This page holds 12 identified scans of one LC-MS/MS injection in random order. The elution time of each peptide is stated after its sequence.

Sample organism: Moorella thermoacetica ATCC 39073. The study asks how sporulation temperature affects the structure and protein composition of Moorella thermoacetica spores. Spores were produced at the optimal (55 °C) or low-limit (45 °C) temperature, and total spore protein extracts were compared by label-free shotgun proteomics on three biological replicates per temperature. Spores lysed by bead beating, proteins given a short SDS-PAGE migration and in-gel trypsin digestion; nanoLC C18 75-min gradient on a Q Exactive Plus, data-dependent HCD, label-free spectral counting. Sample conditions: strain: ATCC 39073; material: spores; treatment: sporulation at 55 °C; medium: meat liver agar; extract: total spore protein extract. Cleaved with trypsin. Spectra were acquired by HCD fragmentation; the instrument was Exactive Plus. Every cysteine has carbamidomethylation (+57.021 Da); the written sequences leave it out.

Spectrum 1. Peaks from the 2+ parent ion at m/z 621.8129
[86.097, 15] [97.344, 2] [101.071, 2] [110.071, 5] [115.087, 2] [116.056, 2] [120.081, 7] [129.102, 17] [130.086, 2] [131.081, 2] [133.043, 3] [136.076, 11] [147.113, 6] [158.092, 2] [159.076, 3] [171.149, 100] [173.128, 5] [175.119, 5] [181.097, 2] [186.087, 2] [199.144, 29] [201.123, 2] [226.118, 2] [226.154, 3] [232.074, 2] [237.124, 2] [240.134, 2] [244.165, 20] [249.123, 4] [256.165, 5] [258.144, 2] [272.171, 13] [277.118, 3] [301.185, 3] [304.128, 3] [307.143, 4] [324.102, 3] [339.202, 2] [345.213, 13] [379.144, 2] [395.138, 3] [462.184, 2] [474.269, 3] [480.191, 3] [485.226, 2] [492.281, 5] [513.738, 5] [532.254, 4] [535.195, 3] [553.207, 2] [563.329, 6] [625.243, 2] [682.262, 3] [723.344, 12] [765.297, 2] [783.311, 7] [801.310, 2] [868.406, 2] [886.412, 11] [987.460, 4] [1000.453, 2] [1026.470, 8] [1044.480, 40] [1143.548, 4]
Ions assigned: 147.113 (y1 +K), 244.165 (y2 +P), 345.213 (y3 +T), 492.281 (y4 +F), 723.344 (y6 +CA), 886.412 (y7 +Y), 987.460 (y8 +T), 1044.480 (y9 +G), 1143.548 (y10 +V), 199.144 (b2 +VV), 256.165 (b3 +G), 129.102 (y1-18), 130.086 (y1-17), 226.154 (y2-18), 474.269 (y4-18), 868.406 (y7-18), 485.226 (y8-18(2+)), 1026.470 (y9-18), 513.738 (y9-18(2+)), 339.202 (b4-18), 171.149 (a2), 131.081 (int GT-28), 159.076 (int GT), 232.074 (int CA), 240.134 (int VGT-18), 249.123 (int FT), 258.144 (int VGT), 324.102 (int YC), 379.144 (int CAF), 395.138 (int YCA), 480.191 (int CAFT), 120.081 (imm F), 133.043 (imm C(cam)), 136.076 (imm Y)
Leading candidate: VVGTYCAFTPK
Assignment confidence: confident, 99%
Eluted at 40.5 min

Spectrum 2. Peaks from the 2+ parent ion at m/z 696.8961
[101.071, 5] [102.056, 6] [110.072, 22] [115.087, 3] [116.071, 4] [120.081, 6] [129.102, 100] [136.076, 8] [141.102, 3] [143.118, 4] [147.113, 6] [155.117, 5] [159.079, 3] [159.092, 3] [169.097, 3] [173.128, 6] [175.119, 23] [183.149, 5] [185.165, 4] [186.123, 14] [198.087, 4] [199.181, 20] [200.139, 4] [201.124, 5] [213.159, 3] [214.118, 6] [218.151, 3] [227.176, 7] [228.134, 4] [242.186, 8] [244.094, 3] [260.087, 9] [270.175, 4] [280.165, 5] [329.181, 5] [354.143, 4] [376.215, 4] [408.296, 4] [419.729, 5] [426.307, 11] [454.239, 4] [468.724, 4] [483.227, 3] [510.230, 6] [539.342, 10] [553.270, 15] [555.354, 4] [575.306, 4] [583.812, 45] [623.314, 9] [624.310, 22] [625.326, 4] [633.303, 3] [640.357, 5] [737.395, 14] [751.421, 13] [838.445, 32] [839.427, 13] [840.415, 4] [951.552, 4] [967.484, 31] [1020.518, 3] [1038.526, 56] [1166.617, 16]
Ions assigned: 175.119 (y1 +R), 553.270 (y5), 624.310 (y6 +A), 737.395 (y7 +L), 838.445 (y8 +T), 419.729 (y8(2+)), 967.484 (y9 +E), 1038.526 (y10 +A), 1166.617 (y11 +K), 583.812 (y11(2+)), 640.357 (y12(2+) +L), 227.176 (b2 +LL), 426.307 (b4 +KA), 555.354 (b5 +E), 1020.518 (y10-18), 575.306 (y11-17(2+)), 408.296 (b4-18), 199.181 (a2), 200.139 (int KA), 242.186 (int LK), 329.181 (int KAE), 102.056 (imm E), 136.076 (imm Y)
Leading candidate: LLKAETLAGSYAR
Assignment confidence: confident, 99%
Eluted at 38.0 min

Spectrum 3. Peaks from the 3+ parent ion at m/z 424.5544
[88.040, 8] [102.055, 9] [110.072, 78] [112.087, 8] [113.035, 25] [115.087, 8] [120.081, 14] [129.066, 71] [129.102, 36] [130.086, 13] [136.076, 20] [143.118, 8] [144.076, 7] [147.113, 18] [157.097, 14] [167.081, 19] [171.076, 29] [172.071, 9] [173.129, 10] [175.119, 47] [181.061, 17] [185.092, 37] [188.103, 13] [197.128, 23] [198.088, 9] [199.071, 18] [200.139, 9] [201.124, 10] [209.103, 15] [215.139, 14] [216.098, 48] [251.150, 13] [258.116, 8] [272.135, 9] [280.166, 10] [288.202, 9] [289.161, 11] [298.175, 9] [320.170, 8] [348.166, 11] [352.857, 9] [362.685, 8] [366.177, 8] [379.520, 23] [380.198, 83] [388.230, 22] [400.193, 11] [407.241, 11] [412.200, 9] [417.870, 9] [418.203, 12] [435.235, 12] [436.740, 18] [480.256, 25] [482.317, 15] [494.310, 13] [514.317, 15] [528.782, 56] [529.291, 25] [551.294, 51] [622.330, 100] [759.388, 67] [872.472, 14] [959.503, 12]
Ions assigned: 175.119 (y1 +R), 289.161 (y2 +N), 388.230 (y3 +V), 551.294 (y4 +Y), 622.330 (y5 +A), 759.388 (y6 +H), 380.198 (y6(2+)), 872.472 (y7 +I), 436.740 (y7(2+)), 959.503 (y8 +S), 480.256 (y8(2+)), 528.782 (y9(2+) +P), 352.857 (y9(3+)), 216.098 (b2 +TN), 272.135 (y2-17), 198.088 (b2-18), 199.071 (b2-17), 188.103 (a2), 157.097 (int PS-28), 167.081 (int PS-18), 173.129 (int SI-28), 185.092 (int PS), 201.124 (int SI), 209.103 (int HA), 251.150 (int IH), 280.166 (int PSI-18), 298.175 (int PSI), 435.235 (int PSIH), 110.072 (imm H), 112.087 (imm R-17), 136.076 (imm Y)
Leading candidate: TNPSIHAYVNR
Assignment confidence: confident, 99%
Eluted at 27.0 min

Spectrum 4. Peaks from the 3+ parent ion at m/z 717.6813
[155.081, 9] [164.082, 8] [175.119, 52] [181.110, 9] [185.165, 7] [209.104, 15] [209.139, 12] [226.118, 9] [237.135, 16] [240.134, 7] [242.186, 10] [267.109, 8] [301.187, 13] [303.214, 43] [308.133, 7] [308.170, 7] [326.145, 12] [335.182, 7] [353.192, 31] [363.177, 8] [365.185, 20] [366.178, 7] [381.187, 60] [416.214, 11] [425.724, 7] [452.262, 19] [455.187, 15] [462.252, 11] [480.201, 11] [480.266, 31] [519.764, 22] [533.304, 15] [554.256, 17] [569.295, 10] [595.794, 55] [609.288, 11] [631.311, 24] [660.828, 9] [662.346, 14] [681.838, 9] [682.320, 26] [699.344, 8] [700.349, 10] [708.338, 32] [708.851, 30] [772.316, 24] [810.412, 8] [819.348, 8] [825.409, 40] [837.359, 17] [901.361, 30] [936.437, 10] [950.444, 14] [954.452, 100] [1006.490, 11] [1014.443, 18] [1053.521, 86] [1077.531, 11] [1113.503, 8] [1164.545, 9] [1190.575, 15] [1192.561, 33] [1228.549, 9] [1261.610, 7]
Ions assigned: 365.185 (y3 +M[+15.9949]AK), 772.316 (y6 +YED), 901.361 (y7 +E), 1014.443 (y8 +I), 1113.503 (y9 +V), 1228.549 (y10 +D), 326.145 (b3 +TSH), 455.187 (b4 +E), 554.256 (b5 +V), 682.320 (b6 +Q), 810.412 (b7 +K), 462.252 (b8(2+) +I), 519.764 (b9(2+) +D), 569.295 (b10(2+) +V), 301.187 (y3-64), 416.214 (y4-64), 837.359 (y7-64), 950.444 (y8-64), 1164.545 (y10-64), 308.133 (b3-18), 366.178 (int HEV)
Leading candidate: TSHEVQKIDVIEYEDM[+15.9949]AK
Assignment confidence: confident, 99%
Eluted at 36.2 min

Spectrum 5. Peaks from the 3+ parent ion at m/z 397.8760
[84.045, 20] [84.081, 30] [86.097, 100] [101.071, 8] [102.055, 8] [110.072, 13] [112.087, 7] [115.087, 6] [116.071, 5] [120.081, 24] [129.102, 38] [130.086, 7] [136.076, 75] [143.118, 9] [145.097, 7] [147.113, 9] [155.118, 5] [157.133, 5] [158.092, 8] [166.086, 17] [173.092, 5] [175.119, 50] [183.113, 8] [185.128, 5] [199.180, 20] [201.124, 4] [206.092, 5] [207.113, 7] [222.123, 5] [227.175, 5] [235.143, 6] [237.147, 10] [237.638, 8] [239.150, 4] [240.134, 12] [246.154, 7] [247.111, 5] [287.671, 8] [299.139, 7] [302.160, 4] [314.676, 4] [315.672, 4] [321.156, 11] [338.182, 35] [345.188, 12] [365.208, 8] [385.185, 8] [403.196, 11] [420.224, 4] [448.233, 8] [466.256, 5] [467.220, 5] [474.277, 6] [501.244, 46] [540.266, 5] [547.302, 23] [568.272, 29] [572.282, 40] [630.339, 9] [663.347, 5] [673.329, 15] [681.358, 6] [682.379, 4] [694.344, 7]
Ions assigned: 175.119 (y1 +R), 338.182 (y2 +Y), 501.244 (y3 +Y), 572.282 (y4 +A), 673.329 (y5 +T), 420.224 (b3 +QKY), 158.092 (y1-17), 321.156 (y2-17), 239.150 (b2-18), 240.134 (b2-17), 120.081 (b2-18(2+)), 403.196 (b3-17), 302.160 (b5-17(2+)), 101.071 (a1), 84.045 (imm Q-17), 84.081 (imm K-17), 112.087 (imm R-17), 136.076 (imm Y)
Leading candidate: QKYVTAYYR
Assignment confidence: confident, 99%
Eluted at 27.8 min

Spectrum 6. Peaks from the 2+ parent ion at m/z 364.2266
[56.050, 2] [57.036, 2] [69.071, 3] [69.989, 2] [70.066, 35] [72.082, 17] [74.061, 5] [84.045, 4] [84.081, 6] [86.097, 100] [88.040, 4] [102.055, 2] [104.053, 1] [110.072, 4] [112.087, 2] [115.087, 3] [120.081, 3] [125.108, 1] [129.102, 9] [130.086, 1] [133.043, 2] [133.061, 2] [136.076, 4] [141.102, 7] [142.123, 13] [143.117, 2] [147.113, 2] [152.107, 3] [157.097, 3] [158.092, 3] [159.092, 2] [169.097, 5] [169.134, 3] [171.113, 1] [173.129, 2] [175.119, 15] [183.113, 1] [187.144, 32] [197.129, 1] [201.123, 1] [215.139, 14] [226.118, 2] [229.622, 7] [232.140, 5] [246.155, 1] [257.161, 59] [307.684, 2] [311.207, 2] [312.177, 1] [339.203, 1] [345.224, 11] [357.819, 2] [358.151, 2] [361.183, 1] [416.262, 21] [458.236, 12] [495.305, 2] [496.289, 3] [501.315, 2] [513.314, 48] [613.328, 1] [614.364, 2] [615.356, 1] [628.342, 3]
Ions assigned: 175.119 (y1 +R), 345.224 (y3 +GL), 416.262 (y4 +A), 513.314 (y5 +P), 257.161 (y5(2+)), 614.364 (y6 +T), 307.684 (y6(2+)), 215.139 (b2 +IT), 158.092 (y1-17), 496.289 (y5-17), 197.129 (b2-18), 187.144 (a2), 141.102 (int PA-28), 143.117 (int GL-28), 169.097 (int PA), 171.113 (int GL), 226.118 (int PAG), 339.203 (int PAGL), 70.066 (imm P), 74.061 (imm T), 86.097 (imm L/I), 112.087 (imm R-17)
Leading candidate: ITPAGLR
Assignment confidence: confident, 98%
Eluted at 24.1 min

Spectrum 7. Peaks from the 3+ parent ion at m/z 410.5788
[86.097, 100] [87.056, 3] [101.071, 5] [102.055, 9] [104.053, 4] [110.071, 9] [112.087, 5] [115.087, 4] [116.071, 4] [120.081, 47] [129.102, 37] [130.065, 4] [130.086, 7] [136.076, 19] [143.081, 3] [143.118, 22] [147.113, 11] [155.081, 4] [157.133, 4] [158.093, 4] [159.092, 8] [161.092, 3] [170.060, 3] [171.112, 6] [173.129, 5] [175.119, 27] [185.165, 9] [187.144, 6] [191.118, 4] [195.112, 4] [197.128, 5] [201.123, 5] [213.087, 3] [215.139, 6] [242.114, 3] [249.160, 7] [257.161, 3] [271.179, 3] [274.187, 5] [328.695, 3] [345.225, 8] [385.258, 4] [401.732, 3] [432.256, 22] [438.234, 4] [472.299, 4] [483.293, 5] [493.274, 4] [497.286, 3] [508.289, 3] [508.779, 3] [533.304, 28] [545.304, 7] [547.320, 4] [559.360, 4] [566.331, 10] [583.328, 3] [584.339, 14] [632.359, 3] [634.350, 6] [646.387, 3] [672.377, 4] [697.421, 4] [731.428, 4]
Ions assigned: 175.119 (y1 +R), 274.187 (y2 +V), 345.225 (y3 +A), 432.256 (y4 +S), 533.304 (y5 +T), 646.387 (y6 +I), 483.293 (b5), 584.339 (b6 +T), 697.421 (b7 +I), 158.093 (y1-17), 257.161 (y2-17), 566.331 (b6-18), 143.118 (int AV-28), 155.081 (int PG), 171.112 (int AV), 173.129 (int SL-28), 187.144 (int LT-28), 197.128 (int LT-18), 201.123 (int SL), 215.139 (int LT), 242.114 (int PGS), 86.097 (imm L/I), 112.087 (imm R-17)
Leading candidate: KPGSLTITSAVR
Assignment confidence: confident, 99%
Eluted at 31.9 min

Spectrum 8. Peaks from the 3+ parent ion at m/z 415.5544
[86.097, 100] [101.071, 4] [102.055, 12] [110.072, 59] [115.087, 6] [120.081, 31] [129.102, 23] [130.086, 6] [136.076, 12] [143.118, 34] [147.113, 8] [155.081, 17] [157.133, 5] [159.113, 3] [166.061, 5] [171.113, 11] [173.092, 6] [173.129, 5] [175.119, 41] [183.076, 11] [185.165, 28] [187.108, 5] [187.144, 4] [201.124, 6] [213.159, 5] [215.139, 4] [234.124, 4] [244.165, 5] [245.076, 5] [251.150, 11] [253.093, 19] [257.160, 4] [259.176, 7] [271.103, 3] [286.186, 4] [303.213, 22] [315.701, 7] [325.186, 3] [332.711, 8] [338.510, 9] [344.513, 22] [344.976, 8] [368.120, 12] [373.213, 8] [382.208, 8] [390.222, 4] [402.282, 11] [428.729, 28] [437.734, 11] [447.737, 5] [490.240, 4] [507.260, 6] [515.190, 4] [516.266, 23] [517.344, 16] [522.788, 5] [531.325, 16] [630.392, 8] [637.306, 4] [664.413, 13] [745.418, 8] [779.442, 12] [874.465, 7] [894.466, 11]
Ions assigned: 175.119 (y1 +R), 303.213 (y2 +K), 402.282 (y3 +V), 531.325 (y4 +E), 630.392 (y5 +V), 315.701 (y5(2+)), 745.418 (y6 +D), 373.213 (y6(2+)), 874.465 (y7 +E), 437.734 (y7(2+)), 522.788 (y9(2+) +GL), 286.186 (y2-17), 257.160 (y4-18(2+)), 428.729 (y7-18(2+)), 183.076 (b2-18), 102.055 (a1), 173.092 (a2), 86.097 (imm L/I)
Leading candidate: EAGLEDVEVKR
Assignment confidence: confident, 99%
Eluted at 29.7 min

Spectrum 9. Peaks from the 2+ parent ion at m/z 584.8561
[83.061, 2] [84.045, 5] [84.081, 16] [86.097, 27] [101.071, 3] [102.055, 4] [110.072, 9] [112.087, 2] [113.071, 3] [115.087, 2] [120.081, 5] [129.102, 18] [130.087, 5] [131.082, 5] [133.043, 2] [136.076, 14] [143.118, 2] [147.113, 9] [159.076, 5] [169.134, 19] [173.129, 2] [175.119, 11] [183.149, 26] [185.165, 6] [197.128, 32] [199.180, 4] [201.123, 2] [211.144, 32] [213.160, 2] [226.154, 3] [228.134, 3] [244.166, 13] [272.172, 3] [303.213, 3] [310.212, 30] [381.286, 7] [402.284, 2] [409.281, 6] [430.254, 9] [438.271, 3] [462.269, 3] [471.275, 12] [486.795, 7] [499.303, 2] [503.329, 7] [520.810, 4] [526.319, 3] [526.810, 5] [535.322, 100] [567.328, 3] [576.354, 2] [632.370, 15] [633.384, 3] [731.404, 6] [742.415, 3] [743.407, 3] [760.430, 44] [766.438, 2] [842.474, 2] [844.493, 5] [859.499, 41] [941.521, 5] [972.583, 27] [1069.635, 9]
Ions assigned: 147.113 (y1 +K), 303.213 (y2 +R), 402.284 (y3 +V), 503.329 (y4 +T), 632.370 (y5 +E), 760.430 (y6 +Q), 859.499 (y7 +V), 430.254 (y7(2+)), 972.583 (y8 +L), 486.795 (y8(2+)), 1069.635 (y9 +P), 535.322 (y9(2+)), 197.128 (b2 +VP), 310.212 (b3 +L), 409.281 (b4 +V), 129.102 (y1-18), 130.087 (y1-17), 742.415 (y6-18), 743.407 (y6-17), 842.474 (y7-17), 526.319 (y9-18(2+)), 526.810 (y9-17(2+)), 169.134 (a2), 381.286 (a4), 173.129 (int TV-28), 183.149 (int PL-28), 185.165 (int LV-28), 201.123 (int TV), 211.144 (int PL), 213.160 (int LV), 228.134 (int VQ), 438.271 (int PLVQ), 84.045 (imm E-18), 84.081 (imm K-17), 86.097 (imm L/I), 101.071 (imm Q), 102.055 (imm E), 112.087 (imm R-17)
Leading candidate: VPLVQETVRK
Assignment confidence: confident, 99%
Eluted at 27.2 min

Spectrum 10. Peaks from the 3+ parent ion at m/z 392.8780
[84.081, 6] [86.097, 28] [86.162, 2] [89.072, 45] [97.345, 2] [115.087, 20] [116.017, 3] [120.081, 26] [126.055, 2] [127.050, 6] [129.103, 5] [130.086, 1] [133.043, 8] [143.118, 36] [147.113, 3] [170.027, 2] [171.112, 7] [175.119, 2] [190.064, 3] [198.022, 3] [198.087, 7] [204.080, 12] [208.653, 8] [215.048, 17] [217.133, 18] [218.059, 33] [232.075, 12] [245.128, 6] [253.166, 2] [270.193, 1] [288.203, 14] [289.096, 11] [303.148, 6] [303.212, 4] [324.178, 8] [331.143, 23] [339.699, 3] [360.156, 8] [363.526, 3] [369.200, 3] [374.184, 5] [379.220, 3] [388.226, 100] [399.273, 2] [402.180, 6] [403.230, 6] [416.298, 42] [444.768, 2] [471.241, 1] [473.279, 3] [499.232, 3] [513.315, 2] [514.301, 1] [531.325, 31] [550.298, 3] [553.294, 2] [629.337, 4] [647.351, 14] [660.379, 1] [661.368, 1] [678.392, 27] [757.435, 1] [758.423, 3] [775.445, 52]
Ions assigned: 147.113 (y1 +K), 303.212 (y2 +R), 416.298 (y3 +L), 208.653 (y3(2+)), 531.325 (y4 +D), 678.392 (y5 +F), 339.699 (y5(2+)), 775.445 (y6 +P), 388.226 (y6(2+)), 444.768 (y7(2+) +L), 473.279 (y8(2+) +G), 553.294 (y9(2+) +C), 369.200 (y9(3+)), 232.075 (b2 +AC), 289.096 (b3 +G), 402.180 (b4 +L), 499.232 (b5 +P), 129.103 (y1-18), 130.086 (y1-17), 399.273 (y3-17), 513.315 (y4-18), 514.301 (y4-17), 660.379 (y5-18), 661.368 (y5-17), 757.435 (y6-18), 758.423 (y6-17), 379.220 (y6-18(2+)), 204.080 (a2), 374.184 (a4), 471.241 (a5), 143.118 (int GL-28), 171.112 (int GL), 190.064 (int CG-28), 217.133 (int PF-28), 218.059 (int CG), 245.128 (int PF), 270.193 (int LR), 331.143 (int CGL), 360.156 (int PFD), 629.337 (int PFDLR), 84.081 (imm K-17), 86.097 (imm L/I), 120.081 (imm F), 133.043 (imm C(cam))
Leading candidate: ACGLPFDLRK
Assignment confidence: confident, 99%
Eluted at 45.8 min

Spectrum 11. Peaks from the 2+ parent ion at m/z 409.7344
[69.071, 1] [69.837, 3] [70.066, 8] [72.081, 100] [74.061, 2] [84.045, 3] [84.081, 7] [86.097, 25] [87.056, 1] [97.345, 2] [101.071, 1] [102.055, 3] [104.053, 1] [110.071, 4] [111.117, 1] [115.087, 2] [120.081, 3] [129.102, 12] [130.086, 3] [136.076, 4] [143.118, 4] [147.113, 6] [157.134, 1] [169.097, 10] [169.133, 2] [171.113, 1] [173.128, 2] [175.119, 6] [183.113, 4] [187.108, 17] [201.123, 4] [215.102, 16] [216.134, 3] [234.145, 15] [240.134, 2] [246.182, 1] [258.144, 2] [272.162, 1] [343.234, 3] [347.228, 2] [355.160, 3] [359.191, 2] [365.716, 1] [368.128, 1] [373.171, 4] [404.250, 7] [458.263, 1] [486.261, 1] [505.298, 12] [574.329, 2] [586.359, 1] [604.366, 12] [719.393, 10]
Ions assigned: 147.113 (y1 +K), 234.145 (y2 +S), 347.228 (y3 +I), 404.250 (y4 +G), 505.298 (y5 +T), 604.366 (y6 +V), 719.393 (y7 +D), 215.102 (b2 +VD), 129.102 (y1-18), 130.086 (y1-17), 216.134 (y2-18), 586.359 (y6-18), 187.108 (a2), 143.118 (int GI-28), 171.113 (int GI), 173.128 (int VT-28), 183.113 (int VT-18), 201.123 (int VT), 240.134 (int VTG-18), 258.144 (int VTG), 272.162 (int TGI), 359.191 (int TGIS), 373.171 (int DVTG), 72.081 (imm V), 74.061 (imm T), 84.081 (imm K-17), 86.097 (imm L/I)
Leading candidate: VDVTGISK
Assignment confidence: confident, 99%
Eluted at 25.7 min

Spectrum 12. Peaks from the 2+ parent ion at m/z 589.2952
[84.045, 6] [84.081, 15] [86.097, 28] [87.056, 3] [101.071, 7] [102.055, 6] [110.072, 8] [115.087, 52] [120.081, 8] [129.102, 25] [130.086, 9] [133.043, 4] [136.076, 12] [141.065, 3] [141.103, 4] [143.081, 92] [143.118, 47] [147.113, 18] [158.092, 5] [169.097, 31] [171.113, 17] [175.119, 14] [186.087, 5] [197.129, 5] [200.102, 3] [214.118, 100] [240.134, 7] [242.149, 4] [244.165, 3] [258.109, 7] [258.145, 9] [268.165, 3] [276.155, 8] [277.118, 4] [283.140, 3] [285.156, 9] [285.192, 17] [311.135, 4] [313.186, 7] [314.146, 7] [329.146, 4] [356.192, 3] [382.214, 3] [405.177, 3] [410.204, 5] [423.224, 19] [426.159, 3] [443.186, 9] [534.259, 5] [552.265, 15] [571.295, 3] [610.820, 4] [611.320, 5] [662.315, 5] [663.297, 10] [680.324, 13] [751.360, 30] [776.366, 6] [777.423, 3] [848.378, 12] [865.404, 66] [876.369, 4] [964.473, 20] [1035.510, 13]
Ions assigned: 147.113 (y1 +K), 276.155 (y2 +E), 423.224 (y3 +F), 552.265 (y4 +E), 680.324 (y5 +Q), 751.360 (y6 +A), 865.404 (y7 +N), 964.473 (y8 +V), 1035.510 (y9 +A), 143.081 (b2 +AA), 214.118 (b3 +A), 313.186 (b4 +V), 129.102 (y1-18), 130.086 (y1-17), 258.145 (y2-18), 534.259 (y4-18), 662.315 (y5-18), 663.297 (y5-17), 848.378 (y7-17), 410.204 (b5-17), 115.087 (a2), 285.192 (a4), 143.118 (int AV-28), 158.092 (int NA-28), 171.113 (int AV), 186.087 (int NA), 200.102 (int AQ), 242.149 (int AAV), 258.109 (int QE), 277.118 (int EF), 285.156 (int AVN), 311.135 (int AQE-18), 314.146 (int NAQ), 329.146 (int AQE), 356.192 (int AAVN), 405.177 (int QEF), 443.186 (int NAQE), 84.045 (imm E-18), 84.081 (imm K-17), 87.056 (imm N), 101.071 (imm Q), 102.055 (imm E), 120.081 (imm F)
Leading candidate: AAAVNAQEFEK
Assignment confidence: confident, 99%
Eluted at 31.7 min